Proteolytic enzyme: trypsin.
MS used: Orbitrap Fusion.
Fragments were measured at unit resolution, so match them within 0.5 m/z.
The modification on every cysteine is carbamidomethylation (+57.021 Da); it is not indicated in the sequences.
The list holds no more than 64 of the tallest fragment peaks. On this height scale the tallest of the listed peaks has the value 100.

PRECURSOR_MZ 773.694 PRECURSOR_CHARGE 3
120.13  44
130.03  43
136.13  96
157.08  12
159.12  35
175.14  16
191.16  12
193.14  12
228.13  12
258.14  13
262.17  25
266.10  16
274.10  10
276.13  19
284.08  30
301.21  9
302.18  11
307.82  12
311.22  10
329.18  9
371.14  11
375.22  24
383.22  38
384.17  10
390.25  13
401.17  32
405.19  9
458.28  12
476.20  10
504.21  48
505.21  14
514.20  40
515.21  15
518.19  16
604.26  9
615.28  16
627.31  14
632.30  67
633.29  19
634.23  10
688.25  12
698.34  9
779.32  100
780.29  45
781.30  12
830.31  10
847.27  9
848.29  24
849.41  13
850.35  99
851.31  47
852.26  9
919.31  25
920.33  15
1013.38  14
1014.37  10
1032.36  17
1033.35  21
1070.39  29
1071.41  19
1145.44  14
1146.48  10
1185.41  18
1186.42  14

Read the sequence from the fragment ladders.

For precursor m/z 773.694 and charge 3+: neutral mass 2318.060 Da.

y fragments, read from the C-terminus, starting with one water and one proton (19.018):
y1 175.14: +156.12 = R
y2 262.17: +87.03 = S
y3 375.22: +113.05 = L/I
y4 504.21: +128.99 = E
y5 632.30: +128.09 = K/Q
y6 779.32: +147.02 = F
y7 850.35: +71.03 = A
y8 1013.38: +163.03 = Y
y9 1070.39: +57.01 = G
y10 1185.41: +115.02 = D
Step from the final y ion to the whole peptide (MH+): 1133.66 = a gap that this step does not resolve

b ions: N-terminus first, starting mass one proton (1.007):
b 228.13: +227.12 = possibly A + R, or K/Q + V, or L/I + N (order not shown)
b 329.18: +101.05 = T
b 476.20: +147.02 = F
b 604.26: +128.06 = K/Q
b 847.27: +243.01 = possibly D + K/Q, or E + N, or G + W, or R + S (order not shown)
b 1033.35: +186.08 = W

From b 1033.35, y 1185.41 and the neutral mass: 101.31 = T

From these steps alone: (227.12 Da)TF(K/Q)(243.01 Da)WTDGYAF(K/Q)ELSR. Any L could be I.

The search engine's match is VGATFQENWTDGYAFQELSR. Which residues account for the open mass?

227.12: VGA, 227.127 by calculation
243.01: EN, 243.086 by calculation
Its calculated mass is 2318.060 Da, and the precursor gives 2318.060.

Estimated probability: 0.99
Explained peaks: 120.13 -> F immonium, 136.13 -> Y immonium, 157.08 -> b2 or y1-H2O, 159.12 -> W immonium, 175.14 -> y1, 228.13 -> b3, 262.17 -> y2, 329.18 -> b4, 375.22 -> y3, 390.25 -> y6++, 476.20 -> b5, 504.21 -> y4, 505.21 -> y4 isotope, 604.26 -> b6, 615.28 -> y5-NH3, 632.30 -> y5, 633.29 -> y5 isotope, 779.32 -> y6, 780.29 -> y6 isotope, 830.31 -> b8-NH3, 847.27 -> b8, 850.35 -> y7, 851.31 -> y7 isotope, 1013.38 -> y8, 1014.37 -> y8 isotope, 1033.35 -> b9, 1070.39 -> y9, 1071.41 -> y9 isotope, 1185.41 -> y10, 1186.42 -> y10 isotope